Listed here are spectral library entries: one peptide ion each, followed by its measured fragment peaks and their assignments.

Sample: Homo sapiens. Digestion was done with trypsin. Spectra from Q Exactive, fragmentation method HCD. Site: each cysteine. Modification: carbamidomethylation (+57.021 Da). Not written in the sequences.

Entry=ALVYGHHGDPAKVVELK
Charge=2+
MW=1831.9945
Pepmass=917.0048
Product m/z,rel_int,assignment
1573.811,110,b15
1549.814,95,y14
1444.769,204,b14
1386.748,164,y13
1345.705,63,b13
1329.724,90,y12
1327.688,188,b13-H2O
1317.708,49,a13
1246.628,174,b12
1192.666,465,y11
1135.561,137,
1118.535,234,b11
1055.608,445,y10
1046.562,56,
950.446,1000,b9
932.436,91,b9-H2O
907.998,351,parent-H2O^2
898.498,988,
883.559,724,y8
852.957,53,
843.951,284,b16^2
835.427,67,b8
829.951,70,
824.943,144,y15^2
794.416,83,
787.408,303,b15^2
778.399,320,b7
775.408,289,y14^2
766.405,61,y14-H2O^2
766.325,58,
750.403,154,a7
737.874,77,
737.454,150,
722.887,154,b14^2
715.467,63,y6
693.877,146,y13^2
679.336,50,
673.353,218,b13^2
667.256,89,
665.368,167,y12^2
664.347,114,b13-H2O^2
659.356,54,
641.339,312,b6
624.372,101,int(PAKVVE)
623.819,181,b12^2
613.345,209,a6
596.837,66,y11^2
587.375,156,y5
495.328,76,int(PAKVV)
488.307,322,y4
389.238,183,y3
371.229,212,y3-H2O
328.186,55,int(VVE)
297.192,57,int(PAK)
284.197,198,b3
260.197,298,y2
229.118,62,int(VE)
185.128,250,b2
157.133,95,a2
147.113,132,y1
129.102,195,y1-H2O
110.071,100,Imm-H
101.943,84,
101.887,98,
Conf.: 0.99

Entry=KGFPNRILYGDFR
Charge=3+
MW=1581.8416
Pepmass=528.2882
Product m/z,rel_int,assignment
1133.573,367,
1076.552,86,
1043.522,30,
964.465,53,
929.483,238,
883.467,41,y7
850.415,46,
770.383,55,y6
733.376,40,
732.871,31,
727.879,574,y12^2
699.369,118,y11^2
687.357,134,
677.886,51,
671.339,31,
663.885,76,
657.298,85,y5
631.337,62,b11^2
625.835,292,y10^2
617.320,42,y10-NH3^2
574.273,226,
572.819,33,
538.252,34,
522.947,52,parent-NH3^3 isotope
522.612,42,parent-NH3^3
522.263,45,
520.243,32,
519.752,39,
515.306,27,
494.234,37,y4
459.246,144,
452.261,26,
359.175,31,
351.177,30,
333.192,38,b3
322.187,1000,y2
315.182,32,b3-H2O
312.178,49,
305.161,42,y2-NH3
288.171,41,
275.081,34,
231.149,33,
230.128,45,
200.139,45,
186.124,43,b2
183.149,29,
180.102,31,
177.102,44,
175.119,212,y1
169.097,77,b2-NH3
168.113,26,b2-H2O
158.092,48,y1-NH3
147.113,36,
144.077,30,
141.102,38,
136.076,253,Imm-Y
133.043,31,
132.077,75,
129.102,365,
120.081,236,Imm-F
112.087,33,Imm-R-NH3
110.072,86,
102.055,40,
101.108,38,a1
Conf.: 0.99